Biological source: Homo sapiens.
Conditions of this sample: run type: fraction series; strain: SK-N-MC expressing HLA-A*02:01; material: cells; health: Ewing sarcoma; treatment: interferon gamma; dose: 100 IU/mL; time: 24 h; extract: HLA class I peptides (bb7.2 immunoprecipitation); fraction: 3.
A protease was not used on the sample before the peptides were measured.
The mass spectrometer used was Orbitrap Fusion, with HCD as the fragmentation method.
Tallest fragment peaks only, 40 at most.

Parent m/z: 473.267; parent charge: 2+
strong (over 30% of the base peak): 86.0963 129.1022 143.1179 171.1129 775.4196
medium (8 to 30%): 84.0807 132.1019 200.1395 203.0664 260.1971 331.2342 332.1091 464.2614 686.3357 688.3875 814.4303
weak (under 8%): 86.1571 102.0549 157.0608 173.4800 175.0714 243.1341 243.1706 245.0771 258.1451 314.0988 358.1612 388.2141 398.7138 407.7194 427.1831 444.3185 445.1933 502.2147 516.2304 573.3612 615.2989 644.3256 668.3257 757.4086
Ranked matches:
1. GLSDELAKL 99%
Modified residues: none
Molecular formula: C41H72N10O15
Ion assignments:
84.0807  imm(K-NH3)
86.0963  imm(L/I)
102.0549  imm(E)
132.1019  y1+
143.1179  a2+
171.1129  b2+
175.0714  int SD-CO
200.1395  int AK
203.0664  int SD
243.1341  int EL
243.1706  y2-NH3+
245.0771  int DE
258.1451  b3+
260.1971  y2+
314.0988  int SDE-H2O
331.2342  y3+
332.1091  int SDE
358.1612  int DEL
388.2141  y7++
398.7138  b8-H2O++
407.7194  b8++
444.3185  y4+
445.1933  int LSDE
464.2614  prec-H2O++
502.2147  b5+
573.3612  y5+
615.2989  b6+
668.3257  b7-H2O+
686.3357  b7+
688.3875  y6+
757.4086  y7-H2O+
775.4196  y7+
814.4303  b8+